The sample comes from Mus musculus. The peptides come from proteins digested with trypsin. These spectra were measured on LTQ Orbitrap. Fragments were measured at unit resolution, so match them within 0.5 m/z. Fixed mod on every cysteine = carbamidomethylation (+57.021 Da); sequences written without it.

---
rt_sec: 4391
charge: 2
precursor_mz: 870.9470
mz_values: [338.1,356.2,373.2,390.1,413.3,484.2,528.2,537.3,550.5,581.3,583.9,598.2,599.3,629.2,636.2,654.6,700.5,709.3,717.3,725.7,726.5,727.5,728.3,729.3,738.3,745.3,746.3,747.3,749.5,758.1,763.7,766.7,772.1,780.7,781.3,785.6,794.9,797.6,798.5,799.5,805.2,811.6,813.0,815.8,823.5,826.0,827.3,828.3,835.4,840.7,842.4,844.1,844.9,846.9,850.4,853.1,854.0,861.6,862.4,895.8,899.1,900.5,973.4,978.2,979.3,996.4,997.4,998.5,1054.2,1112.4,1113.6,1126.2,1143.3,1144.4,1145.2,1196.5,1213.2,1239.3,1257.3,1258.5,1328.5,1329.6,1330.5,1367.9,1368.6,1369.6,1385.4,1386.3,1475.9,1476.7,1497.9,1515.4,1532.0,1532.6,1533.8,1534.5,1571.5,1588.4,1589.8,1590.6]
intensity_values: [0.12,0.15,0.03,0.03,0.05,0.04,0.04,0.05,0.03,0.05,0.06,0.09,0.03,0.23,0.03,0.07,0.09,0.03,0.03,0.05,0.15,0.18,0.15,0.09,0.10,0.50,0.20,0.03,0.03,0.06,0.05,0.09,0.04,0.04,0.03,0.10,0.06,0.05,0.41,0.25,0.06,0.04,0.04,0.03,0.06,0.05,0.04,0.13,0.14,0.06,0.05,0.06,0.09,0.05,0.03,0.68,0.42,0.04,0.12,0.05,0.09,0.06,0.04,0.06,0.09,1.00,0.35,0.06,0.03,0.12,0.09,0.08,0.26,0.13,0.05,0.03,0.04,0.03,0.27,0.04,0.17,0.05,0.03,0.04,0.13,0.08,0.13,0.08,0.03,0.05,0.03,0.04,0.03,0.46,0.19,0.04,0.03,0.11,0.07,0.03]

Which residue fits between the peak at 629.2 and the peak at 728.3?
The residue matching the gap of 99.1 is valine (V), residue mass 99.1.

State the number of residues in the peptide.
15 amino acid residues.

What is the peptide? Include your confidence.
AHFQNFPNGVTDFIK(+6.02)
Conf.: 99%

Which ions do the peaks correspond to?
m/z 338.1: b3-H2O
m/z 356.2: b3
m/z 484.2: b4
m/z 528.2: y4
m/z 598.2: b5
m/z 599.3: b5 M+1
m/z 629.2: y5
m/z 717.3: a6
m/z 728.3: y6
m/z 729.3: y6 M+1
m/z 738.3: b13++
m/z 745.3: b6
m/z 746.3: b6 M+1
m/z 766.7: y13++
m/z 835.4: y14++
m/z 842.4: b7
m/z 979.3: y9-NH3
m/z 996.4: y9
m/z 997.4: y9 M+1
m/z 1112.4: b10
m/z 1113.6: b10 M+1
m/z 1196.5: b11-NH3
m/z 1328.5: b12
m/z 1329.6: b12 M+1
m/z 1368.6: y12-NH3
m/z 1369.6: y12-NH3 M+1
m/z 1532.6: y13
m/z 1533.8: y13 M+1
m/z 1571.5: b14-NH3

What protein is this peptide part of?
Transportin-1 (Tnpo1, Q8BFY9), residues 86 to 100.